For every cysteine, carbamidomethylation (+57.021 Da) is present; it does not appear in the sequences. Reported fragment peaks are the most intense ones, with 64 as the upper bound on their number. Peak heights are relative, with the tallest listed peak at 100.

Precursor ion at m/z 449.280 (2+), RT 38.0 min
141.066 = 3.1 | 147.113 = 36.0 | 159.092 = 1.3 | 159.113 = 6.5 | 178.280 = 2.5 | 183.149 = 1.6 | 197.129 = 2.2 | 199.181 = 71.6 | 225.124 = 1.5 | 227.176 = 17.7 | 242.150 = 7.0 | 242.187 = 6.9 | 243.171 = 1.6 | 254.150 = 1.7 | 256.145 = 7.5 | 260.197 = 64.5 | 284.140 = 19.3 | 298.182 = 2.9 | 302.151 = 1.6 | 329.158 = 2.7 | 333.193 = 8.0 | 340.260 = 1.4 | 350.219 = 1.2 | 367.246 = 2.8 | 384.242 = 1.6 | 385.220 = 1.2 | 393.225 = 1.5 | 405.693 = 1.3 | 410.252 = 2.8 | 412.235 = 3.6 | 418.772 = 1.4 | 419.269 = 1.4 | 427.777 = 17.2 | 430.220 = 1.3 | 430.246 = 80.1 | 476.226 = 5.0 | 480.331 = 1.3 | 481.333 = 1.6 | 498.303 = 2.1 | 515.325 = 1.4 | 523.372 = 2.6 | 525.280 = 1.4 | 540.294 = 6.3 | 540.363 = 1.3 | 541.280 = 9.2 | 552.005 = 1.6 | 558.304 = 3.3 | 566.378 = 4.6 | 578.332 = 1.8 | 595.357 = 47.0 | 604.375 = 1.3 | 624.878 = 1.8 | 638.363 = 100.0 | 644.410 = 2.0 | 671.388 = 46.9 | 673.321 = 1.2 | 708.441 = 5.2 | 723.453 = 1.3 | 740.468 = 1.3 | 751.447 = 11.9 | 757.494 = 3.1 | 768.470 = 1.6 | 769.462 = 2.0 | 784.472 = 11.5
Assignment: LILQPWK [medium]
Matched peaks:
mz,ion
147.113,y1
159.092,W immonium
199.181,a2
227.176,b2
242.150,LQ internal
256.145,PW-CO internal
284.140,PW internal
333.193,y2
340.260,b3
412.235,y3-H2O
430.246,y3
525.280,LQPW internal
540.294,y4-H2O
541.280,y4-NH3
558.304,y4
671.388,y5
723.453,a6
751.447,b6
784.472,y6

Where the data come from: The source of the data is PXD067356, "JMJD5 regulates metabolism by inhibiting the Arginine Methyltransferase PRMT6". The study's record names Homo sapiens and Mus musculus. Sample conditions: genotype: JMJD5 wild type. The peptides result from digestion with trypsin. Instrument: Orbitrap Fusion Lumos, HCD.